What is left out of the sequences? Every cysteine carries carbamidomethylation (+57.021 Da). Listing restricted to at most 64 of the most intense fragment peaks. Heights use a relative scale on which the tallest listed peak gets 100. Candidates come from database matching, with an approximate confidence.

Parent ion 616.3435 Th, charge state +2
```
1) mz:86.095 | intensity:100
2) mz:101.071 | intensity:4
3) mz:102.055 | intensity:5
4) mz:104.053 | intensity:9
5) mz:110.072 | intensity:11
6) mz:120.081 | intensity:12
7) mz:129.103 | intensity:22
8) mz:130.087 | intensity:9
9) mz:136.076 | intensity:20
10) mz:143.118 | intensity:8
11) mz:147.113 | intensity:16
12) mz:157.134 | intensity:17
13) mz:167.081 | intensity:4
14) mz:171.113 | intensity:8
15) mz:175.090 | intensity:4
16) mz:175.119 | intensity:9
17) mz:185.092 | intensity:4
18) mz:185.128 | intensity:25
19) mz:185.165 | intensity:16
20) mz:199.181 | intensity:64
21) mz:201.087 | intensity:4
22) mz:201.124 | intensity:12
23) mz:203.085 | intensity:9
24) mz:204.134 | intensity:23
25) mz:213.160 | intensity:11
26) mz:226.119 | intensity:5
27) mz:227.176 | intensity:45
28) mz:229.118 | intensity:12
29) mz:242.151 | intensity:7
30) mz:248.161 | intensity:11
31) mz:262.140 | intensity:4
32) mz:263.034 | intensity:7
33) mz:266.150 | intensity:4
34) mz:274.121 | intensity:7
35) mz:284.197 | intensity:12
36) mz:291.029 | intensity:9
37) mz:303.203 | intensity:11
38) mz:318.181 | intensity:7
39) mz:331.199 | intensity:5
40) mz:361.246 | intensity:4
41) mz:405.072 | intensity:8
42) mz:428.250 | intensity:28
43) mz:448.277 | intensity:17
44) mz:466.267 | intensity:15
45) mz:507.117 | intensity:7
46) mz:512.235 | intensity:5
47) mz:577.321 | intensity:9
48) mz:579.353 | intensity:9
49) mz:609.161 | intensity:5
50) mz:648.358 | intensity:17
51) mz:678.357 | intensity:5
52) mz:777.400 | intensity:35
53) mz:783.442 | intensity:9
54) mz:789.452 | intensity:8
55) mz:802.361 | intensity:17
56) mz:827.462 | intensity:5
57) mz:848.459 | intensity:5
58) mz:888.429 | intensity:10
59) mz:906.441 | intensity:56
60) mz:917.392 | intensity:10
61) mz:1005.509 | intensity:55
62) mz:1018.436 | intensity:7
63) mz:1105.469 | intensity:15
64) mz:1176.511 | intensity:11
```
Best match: LLVEEAESITK
Probability correct: 99%
Modified residues: none
Error: +1.4 ppm
Matched intensity: 56%
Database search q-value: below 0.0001
Measured neutral mass: 1230.672 Da
Residues whose order the peaks leave open: none
Matched peaks:
Imm-L/I	86.095
Imm-E	102.055
y1-H2O	129.103
y1-NH3	130.087
y1	147.113
internal LV-CO	185.165
a2	199.181
internal EA	201.087
internal SI	201.124
internal LV	213.160
b2	227.176
internal VE	229.118
y2	248.161
y3	361.246
y4	448.277
y5	577.321
y6	648.358
y7	777.400
y8-H2O	888.429
y8	906.441
y9	1005.509

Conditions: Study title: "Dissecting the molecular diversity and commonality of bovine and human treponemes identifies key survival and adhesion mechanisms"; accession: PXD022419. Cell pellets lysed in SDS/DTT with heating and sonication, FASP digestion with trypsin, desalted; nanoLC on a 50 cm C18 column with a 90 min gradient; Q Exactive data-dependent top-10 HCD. Conditions of this sample: organism: Treponema phagedenis; material: cell pellet. The peptides come from proteins digested with trypsin. The peptides were measured on Q Exactive.